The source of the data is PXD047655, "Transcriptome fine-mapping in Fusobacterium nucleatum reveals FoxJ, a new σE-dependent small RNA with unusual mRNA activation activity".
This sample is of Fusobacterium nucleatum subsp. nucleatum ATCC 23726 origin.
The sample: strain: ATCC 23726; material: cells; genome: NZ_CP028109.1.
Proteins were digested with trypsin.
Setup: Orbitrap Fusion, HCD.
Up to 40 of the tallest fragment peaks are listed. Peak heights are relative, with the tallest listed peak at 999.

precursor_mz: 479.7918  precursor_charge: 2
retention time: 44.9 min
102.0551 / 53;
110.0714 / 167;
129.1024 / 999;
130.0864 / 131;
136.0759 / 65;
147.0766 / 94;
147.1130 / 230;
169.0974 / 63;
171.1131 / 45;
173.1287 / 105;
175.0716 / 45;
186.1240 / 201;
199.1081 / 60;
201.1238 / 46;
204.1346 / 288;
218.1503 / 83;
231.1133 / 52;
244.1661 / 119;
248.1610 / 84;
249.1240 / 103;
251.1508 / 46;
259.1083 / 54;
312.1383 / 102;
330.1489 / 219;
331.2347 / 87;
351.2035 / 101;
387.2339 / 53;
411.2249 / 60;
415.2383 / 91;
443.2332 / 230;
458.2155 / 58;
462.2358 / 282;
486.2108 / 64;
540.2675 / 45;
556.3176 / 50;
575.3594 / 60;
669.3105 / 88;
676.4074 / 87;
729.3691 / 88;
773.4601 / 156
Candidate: GKPTMIIAK
Conf.: very high
Mods: none | Formula: C43H79N11O11S | Calculated mass: 957.5681 Da | Explained intensity: 55% | Bonds covered: 6 of 8 | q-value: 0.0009 | Organism: Fusobacterium nucleatum | Measured neutral mass: 957.569 Da
Annotated peaks: 129.1024 = y1-H2O; 443.2332 = int(PTMI); 147.1130 = y1; 330.1489 = int(PTM); 186.1240 = b2; 773.4601 = y7; 130.0864 = y1-NH3; 312.1383 = int(PTM-H2O); 676.4074 = y6; 331.2347 = y3; 218.1503 = y2; 169.0974 = b2-NH3; 575.3594 = y5; 387.2339 = y7²⁺; 556.3176 = int(PTMII); 201.1238 = y2-NH3